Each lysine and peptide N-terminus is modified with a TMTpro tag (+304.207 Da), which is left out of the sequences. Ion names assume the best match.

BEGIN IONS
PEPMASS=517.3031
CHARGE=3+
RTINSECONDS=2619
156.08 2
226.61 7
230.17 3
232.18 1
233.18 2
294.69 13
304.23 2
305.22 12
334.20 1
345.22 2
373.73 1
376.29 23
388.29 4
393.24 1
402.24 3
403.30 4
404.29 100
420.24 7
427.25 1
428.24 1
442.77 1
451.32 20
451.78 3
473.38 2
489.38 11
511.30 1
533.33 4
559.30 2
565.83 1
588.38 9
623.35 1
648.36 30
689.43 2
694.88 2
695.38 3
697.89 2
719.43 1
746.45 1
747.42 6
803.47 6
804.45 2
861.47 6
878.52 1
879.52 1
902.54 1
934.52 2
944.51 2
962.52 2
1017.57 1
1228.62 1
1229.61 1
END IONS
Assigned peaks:
mz,ion
451.32,y1
588.38,y2
294.69,y2²⁺
689.43,y3
345.22,y3²⁺
746.45,y4
373.73,y4²⁺
803.47,y5
402.24,y5²⁺
902.54,y6
451.78,y6²⁺
1017.57,y7
565.83,y8²⁺
420.24,b1
533.33,b2
648.36,b3
747.42,b4
804.45,b5
861.47,b6
962.52,b7
393.24,y5-H2O²⁺
442.77,y6-H2O²⁺
944.51,b7-H2O
719.43,a4
934.52,a7
511.30,p-H2O³⁺
305.22,cleaved tag
Top hit: DLDVGGTHK
Reliability: high, 99%
Lower-ranked matches: -
PTMs: only the fixed ones
Theoretical neutral mass: 1548.8757 Da
Precursor mass error: +7.6 ppm
Bond coverage: 8 of 8
Precursor neutral mass: 1548.887 Da

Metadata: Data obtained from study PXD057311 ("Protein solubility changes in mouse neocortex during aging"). The sample derives from Mus musculus. Enzymatic digestion was performed using trypsin. Fragmentation: HCD; instrument: Orbitrap Exploris 480.